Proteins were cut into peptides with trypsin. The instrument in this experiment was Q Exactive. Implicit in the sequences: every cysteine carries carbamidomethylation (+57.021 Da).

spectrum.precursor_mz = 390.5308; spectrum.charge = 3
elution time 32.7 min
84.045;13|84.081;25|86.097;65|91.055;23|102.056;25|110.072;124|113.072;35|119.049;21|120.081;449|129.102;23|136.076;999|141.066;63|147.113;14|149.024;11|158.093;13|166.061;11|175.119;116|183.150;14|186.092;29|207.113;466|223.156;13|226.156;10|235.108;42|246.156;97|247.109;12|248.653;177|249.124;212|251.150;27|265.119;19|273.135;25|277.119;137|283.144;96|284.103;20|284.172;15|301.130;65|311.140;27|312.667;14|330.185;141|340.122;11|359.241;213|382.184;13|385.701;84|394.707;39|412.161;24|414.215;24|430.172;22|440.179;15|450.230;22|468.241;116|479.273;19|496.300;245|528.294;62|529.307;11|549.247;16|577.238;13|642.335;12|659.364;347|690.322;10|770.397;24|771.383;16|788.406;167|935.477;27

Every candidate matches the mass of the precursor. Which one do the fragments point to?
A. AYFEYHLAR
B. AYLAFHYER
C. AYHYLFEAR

Option A: AYFEYHLAR. In terms of matched b and y ions, the counts are 12 for A, 4 for B and 5 for C.

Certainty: secure, 99%
What each peak is:
136.076	Y immonium
207.113	a2
120.081	F immonium
659.364	y5
496.300	y4
359.241	y3
249.124	int FE-CO
248.653	y4^2+
788.406	y6
330.185	y5^2+
277.119	int FE
110.072	H immonium
175.119	y1
468.241	y7^2+
246.156	y2
283.144	int YF-CO
385.701	y6-H2O^2+
301.130	int YH
86.097	L/I immonium
235.108	b2
394.707	y6^2+
311.140	int YF
251.150	int HL
935.477	y7
273.135	int YH-CO
102.056	E immonium
414.215	int YHL
412.161	int EYH-H2O
770.397	y6-H2O
430.172	int EYH
479.273	y4-NH3
771.383	y6-NH3
440.179	int YFE
577.238	int FEYH
158.093	y1-NH3
84.045	E-H2O immonium
223.156	int HL-CO
642.335	y5-NH3